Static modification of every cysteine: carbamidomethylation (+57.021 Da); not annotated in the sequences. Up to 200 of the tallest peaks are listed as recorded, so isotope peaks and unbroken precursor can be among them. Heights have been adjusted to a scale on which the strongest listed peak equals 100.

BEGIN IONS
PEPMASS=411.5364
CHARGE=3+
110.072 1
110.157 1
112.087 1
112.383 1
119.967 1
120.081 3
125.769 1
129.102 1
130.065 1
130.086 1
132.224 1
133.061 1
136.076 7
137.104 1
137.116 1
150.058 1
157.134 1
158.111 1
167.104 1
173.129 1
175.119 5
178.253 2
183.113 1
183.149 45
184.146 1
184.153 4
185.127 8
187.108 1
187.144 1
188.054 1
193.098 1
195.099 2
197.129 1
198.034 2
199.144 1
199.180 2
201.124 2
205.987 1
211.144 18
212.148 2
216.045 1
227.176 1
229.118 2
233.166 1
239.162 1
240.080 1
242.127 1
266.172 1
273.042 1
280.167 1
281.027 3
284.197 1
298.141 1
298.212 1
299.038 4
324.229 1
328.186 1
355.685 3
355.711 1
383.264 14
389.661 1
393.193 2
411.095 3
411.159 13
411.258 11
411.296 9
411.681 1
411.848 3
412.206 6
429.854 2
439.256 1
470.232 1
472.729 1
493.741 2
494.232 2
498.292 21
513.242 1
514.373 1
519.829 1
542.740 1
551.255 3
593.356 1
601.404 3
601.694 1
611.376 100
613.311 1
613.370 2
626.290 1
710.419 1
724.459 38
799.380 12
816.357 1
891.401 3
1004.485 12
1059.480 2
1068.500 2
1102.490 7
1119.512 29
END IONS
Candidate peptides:
* IDIIPNPQER + a calcium ion in place of two protons (+37.947 Da) (site open) - 90%
Precursor neutral mass: 1231.587 Da
Fragment matches: Imm-R-NH3 (112.087), y1 (175.119), a2 (201.124), b2 (229.118), y6²⁺ (389.661), y8-H2O²⁺ (493.741), y8-NH3²⁺ (494.232), y9-H2O²⁺ (551.255), y7 (891.401), y8 (1004.485), y9-NH3 (1102.490), y9 (1119.512)

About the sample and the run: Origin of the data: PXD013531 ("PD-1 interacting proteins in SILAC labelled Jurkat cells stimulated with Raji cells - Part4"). Material from Homo sapiens was analysed. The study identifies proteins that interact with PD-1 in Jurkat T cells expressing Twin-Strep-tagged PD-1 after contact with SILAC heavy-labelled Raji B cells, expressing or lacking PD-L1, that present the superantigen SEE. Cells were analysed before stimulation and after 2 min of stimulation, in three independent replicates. Sample conditions: strain: Jurkat T cells with heavy-labelled Raji B cells; material: PD-1-OST affinity-purified complexes from cell lysate; extract: Strep-Tactin affinity purification. Proteolysis was carried out with trypsin. Spectrometer: Orbitrap Fusion Lumos. The peak lists were processed by MaxQuant, which moves fragments of known charge to their 1+ m/z.